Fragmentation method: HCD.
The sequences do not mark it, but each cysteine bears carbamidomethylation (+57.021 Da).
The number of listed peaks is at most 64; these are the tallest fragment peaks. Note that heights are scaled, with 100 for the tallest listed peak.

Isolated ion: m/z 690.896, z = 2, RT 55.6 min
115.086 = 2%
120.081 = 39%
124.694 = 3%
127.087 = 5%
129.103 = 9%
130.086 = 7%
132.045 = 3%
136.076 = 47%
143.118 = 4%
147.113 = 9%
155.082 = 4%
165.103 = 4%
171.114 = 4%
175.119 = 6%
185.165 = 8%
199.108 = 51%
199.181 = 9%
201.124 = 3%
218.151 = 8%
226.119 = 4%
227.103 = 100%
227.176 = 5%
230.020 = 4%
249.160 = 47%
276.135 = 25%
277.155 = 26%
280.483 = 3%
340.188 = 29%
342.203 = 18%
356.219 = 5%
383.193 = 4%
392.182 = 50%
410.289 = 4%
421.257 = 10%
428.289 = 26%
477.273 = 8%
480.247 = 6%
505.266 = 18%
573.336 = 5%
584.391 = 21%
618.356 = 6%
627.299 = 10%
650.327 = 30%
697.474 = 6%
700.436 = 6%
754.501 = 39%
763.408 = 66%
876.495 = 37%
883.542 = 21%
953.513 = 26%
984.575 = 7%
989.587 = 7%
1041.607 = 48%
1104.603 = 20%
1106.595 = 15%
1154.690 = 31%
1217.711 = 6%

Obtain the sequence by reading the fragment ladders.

With a charge of 2+, the precursor at m/z 690.896 amounts to 1379.777 Da as a neutral molecule.

The y ions, taken from the C-terminus, build up from water plus a proton (19.018):
y1 147.113: +128.095 = K
y2 218.151: +71.038 = A
y4 428.289: +210.138 = a gap (could be L/I + P, in either order)
y5 584.391: +156.102 = R
y6 697.474: +113.083 = L/I
y7 754.501: +57.027 = G
y8 883.542: +129.041 = E
y9 984.575: +101.033 = T
y10 1041.607: +57.032 = G
y11 1154.690: +113.083 = L/I
Going from the last y ion to the whole peptide (MH+): 226.09 = a gap (could be E + P, in either order)

b series, N-terminal residue first, counted from a proton (1.007):
b2 227.103: +226.096 = a gap (could be E + P, in either order)
b3 340.188: +113.085 = L/I
b 627.299: +287.111 = a gap (could be T + W, in either order)
b 953.513: +326.214 = an unresolved gap

Result: (226.096 Da)LGTEGLR(210.138 Da)AK, incomplete where a mass is shown. L = Leu or Ile.

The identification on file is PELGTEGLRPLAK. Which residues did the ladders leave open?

- PE: calculated 226.095, observed 226.096
- PL: calculated 210.137, observed 210.138
Its calculated mass is 1379.777 Da, and the precursor gives 1379.777.

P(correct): 99%
Peak assignments: 129.10: y1-H2O; 130.09: y1-NH3; 143.12: int LG-CO; 147.11: y1; 171.11: int LG; 199.11: a2; 201.12: y2-NH3; 218.15: y2; 227.10: b2; 340.19: b3; 428.29: y4; 480.25: b5-H2O; 584.39: y5; 627.30: b6; 697.47: y6; 754.50: y7; 883.54: y8; 953.51: b9; 984.58: y9; 1041.61: y10; 1154.69: y11